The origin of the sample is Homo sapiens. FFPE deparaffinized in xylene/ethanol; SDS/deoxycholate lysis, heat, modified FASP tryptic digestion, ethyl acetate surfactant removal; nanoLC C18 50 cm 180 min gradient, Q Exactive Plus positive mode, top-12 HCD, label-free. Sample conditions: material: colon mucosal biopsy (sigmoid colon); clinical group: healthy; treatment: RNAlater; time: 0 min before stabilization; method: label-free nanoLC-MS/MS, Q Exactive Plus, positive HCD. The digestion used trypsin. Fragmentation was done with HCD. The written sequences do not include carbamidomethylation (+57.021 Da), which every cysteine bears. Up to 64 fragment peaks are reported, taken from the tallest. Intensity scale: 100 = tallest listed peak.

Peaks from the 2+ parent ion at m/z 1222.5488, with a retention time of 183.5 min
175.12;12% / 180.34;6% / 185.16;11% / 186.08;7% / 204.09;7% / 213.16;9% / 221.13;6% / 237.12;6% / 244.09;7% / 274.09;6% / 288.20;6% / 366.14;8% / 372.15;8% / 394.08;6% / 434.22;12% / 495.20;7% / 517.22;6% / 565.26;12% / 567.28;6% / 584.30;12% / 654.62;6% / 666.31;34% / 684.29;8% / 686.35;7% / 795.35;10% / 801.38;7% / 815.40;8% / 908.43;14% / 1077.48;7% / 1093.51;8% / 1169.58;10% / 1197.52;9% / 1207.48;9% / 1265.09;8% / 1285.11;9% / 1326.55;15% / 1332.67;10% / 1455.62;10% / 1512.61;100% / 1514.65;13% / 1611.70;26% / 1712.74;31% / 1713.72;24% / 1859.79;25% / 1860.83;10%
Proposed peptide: VIQNEFTVGEECELETMTGEK at M+1
How sure: 85%
Lower-ranked matches: other (15%)
Mods: only the fixed ones
Theoretical neutral mass: 2442.0931 Da
Share of listed intensity explained: 64%
From protein: Fatty acid-binding protein, liver (FABP1, P07148)
Measured neutral mass: 2443.083 Da (M+1 peak)
Residues the ladder does not order: V1-I2, Q3-E5, C12-E13, T18-K21
What each peak is: 185.16 is a2, 213.16 is b2, 244.09 is int. NE, 372.15 is int. QNE, 434.22 is y4, 565.26 is y5, 567.28 is b5-NH3, 584.30 is b5, 666.31 is y6, 795.35 is y7, 815.40 is b7-NH3, 908.43 is y8, 1197.52 is y10, 1326.55 is y11, 1455.62 is y12, 1512.61 is y13, 1611.70 is y14, 1712.74 is y15, 1859.79 is y16, 1860.83 is b16-H2O